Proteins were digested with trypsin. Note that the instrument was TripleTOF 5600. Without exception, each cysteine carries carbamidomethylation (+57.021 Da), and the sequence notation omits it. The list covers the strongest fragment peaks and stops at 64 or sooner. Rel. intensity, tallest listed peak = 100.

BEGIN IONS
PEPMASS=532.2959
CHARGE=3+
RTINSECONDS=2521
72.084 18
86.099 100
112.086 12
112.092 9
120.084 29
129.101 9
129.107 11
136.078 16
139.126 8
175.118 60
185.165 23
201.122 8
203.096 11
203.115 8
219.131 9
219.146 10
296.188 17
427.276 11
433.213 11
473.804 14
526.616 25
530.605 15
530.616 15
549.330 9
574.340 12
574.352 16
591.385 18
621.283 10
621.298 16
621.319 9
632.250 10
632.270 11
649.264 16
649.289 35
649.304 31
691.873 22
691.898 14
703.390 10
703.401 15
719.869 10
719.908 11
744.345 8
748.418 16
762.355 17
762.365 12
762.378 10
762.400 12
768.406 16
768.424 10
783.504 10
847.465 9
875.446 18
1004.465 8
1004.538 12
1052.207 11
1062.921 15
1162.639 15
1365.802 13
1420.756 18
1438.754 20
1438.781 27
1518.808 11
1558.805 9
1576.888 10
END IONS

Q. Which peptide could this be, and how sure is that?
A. RFESELLEFLRR (0.99)

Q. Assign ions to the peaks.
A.
mz,ion
175.118,y1
296.188,y4++
473.804,y7++
1162.639,y9
1438.781,y11
433.213,b3
649.289,b5
762.378,b6
875.446,b7
1420.756,b11
427.276,y3-NH3
574.340,y4-NH3
703.390,y5-NH3
632.270,b5-NH3
621.298,a5
847.465,a7
526.616,precursor-NH3+++
86.099,Imm-L/I
112.086,Imm-R-NH3

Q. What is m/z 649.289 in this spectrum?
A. Ion: b5. m/z: 649.289. Corresponds to the first 5 residues (RFESE), charge 1+.